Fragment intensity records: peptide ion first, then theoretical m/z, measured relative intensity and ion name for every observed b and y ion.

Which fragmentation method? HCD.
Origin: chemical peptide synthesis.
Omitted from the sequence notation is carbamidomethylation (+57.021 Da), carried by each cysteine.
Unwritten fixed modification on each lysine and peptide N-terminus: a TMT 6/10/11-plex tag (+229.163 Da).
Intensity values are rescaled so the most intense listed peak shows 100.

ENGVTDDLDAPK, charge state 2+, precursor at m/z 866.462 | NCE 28
544.3656/100 "y3"
473.3285/57 "y2"
1188.5582/57 "b9"
845.4202/30 "b6"
376.2757/26 "y1"
960.4471/26 "b7"
772.4766/19 "y5"
887.5035/16 "y6"
629.3456/15 "b4"
1259.5953/15 "b10"
359.2128/13 "b1"
1103.5781/9 "y8"
473.2557/7 "b2"
530.2772/7 "b3"
659.3926/7 "y4"
630.3376/6 "y10^2"
730.3933/4 "b5"
1373.7109/4 "y11"
1002.5305/3 "y7"
1073.5312/3 "b8"

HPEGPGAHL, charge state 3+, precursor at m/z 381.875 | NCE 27
367.2291/100 "b1"
402.7137/54 "b6^2"
389.1981/37 "y8^2"
551.2936/33 "y6"
438.2323/26 "b7^2"
269.1608/22 "y2"
297.1659/15 "b3^2"
325.6766/11 "b4^2"
494.2722/11 "y5"
680.3362/9 "y7"
184.1182/8 "b1^2"
247.6397/7 "y5^2"
593.3245/7 "b3"
650.3459/7 "b4"
397.2194/5 "y4"
875.4573/4 "b7"
132.1019/3 "y1"
374.2030/3 "b5^2"
506.7617/3 "b8^2"
777.3890/3 "y8"
232.6446/2 "b2^2"
340.1979/2 "y3"
276.1505/1 "y6^2"
804.4202/1 "b6"

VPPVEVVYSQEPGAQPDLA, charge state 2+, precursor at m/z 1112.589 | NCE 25
415.2187/100 "y4"
1456.7885/85 "b11"
768.3887/84 "y8"
949.5920/24 "b7"
1809.9584/19 "b15"
329.2386/18 "b1"
1327.7460/16 "b10"
543.2773/13 "y5"
850.5236/12 "b6"
1681.8999/10 "b14"
897.4312/8 "y9"
1199.6874/8 "b9"
203.1390/5 "y2"
751.4551/4 "b5"
622.4125/3 "b4"
318.1660/2 "y3"
1275.5852/2 "y12"

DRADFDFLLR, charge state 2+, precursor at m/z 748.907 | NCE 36
548.3555/100 "y4"
175.1190/85 "y1"
949.4577/74 "b6"
810.4509/44 "y6"
475.2325/37 "b6^2"
576.8116/37 "y9^2"
687.3623/31 "b4"
605.3087/27 "b8^2"
1322.6942/23 "b9"
548.7667/19 "b7^2"
1209.6101/17 "b8"
661.8508/15 "b9^2"
345.1971/13 "b1"
996.5149/13 "y8"
1152.6160/12 "y9"
663.3824/8 "y5"
288.2030/7 "y2"
925.4778/7 "y7"
1096.5261/7 "b7"

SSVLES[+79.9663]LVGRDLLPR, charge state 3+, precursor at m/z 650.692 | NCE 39
498.3398/100 "y4"
175.1190/62 "y1"
616.3867/56 "b4"
503.3027/55 "b3"
272.1717/49 "y2"
519.8246/36 "y9^2"
613.3668/31 "y5"
413.7483/28 "y7^2"
317.2022/21 "b1"
745.4293/18 "b5"
404.2343/17 "b2"
385.2558/16 "y3"
463.2825/16 "y8^2"
669.3550/9 "b10^2"
769.4679/6 "y6"
826.4894/4 "y7"